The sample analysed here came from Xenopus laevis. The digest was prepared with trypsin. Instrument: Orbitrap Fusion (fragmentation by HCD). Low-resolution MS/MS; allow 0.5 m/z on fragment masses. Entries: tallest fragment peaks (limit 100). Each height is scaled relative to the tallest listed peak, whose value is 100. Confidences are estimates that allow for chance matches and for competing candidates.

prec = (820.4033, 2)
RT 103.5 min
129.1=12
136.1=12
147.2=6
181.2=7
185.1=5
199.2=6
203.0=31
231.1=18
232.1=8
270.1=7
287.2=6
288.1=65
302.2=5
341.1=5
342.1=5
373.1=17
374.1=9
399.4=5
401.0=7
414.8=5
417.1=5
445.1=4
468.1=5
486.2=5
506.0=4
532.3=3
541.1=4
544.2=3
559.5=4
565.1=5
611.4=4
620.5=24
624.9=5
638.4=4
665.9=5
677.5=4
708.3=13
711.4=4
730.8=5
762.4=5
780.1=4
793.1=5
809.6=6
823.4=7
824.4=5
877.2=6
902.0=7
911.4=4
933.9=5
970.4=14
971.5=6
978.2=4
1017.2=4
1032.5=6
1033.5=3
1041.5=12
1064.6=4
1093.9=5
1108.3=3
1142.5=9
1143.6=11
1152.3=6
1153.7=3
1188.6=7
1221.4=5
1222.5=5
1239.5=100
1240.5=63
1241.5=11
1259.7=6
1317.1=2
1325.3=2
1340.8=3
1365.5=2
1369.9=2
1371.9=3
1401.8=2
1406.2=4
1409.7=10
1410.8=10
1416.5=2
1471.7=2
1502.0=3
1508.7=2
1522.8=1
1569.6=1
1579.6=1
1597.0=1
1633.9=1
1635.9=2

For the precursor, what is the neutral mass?
Neutral mass: 1638.792 Da; formula: (m/z − 1.00728) × 2.

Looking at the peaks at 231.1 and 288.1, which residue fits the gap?
The gap is 57.0, which matches glycine (G), residue mass 57.0.

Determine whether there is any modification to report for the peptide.
Modifications to report: none.

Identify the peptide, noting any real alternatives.
MVGLPTAFDMMLTGR
ID confidence: high, 99%

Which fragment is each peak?
203.0,a2
231.1,b2
232.1,y2
270.1,b3-H2O
288.1,b3
373.1,a4
620.5,y11^2
708.3,y6
823.4,y7
970.4,y8
971.5,y8 M+1
1041.5,y9
1142.5,y10
1239.5,y11
1240.5,y11 M+1
1409.7,y13
1410.8,y13 M+1

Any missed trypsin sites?
No missed cleavages.

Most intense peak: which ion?
The ion y11 accounts for m/z 1239.5: the last 11 residues (PTAFDMMLTGR), charge 1+.

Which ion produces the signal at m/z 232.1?
m/z 232.1 is labelled y2, which refers to the last 2 residues (GR), charge 1+.

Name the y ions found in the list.
y2, y6, y7, y8, y9, y10, y11 and y13.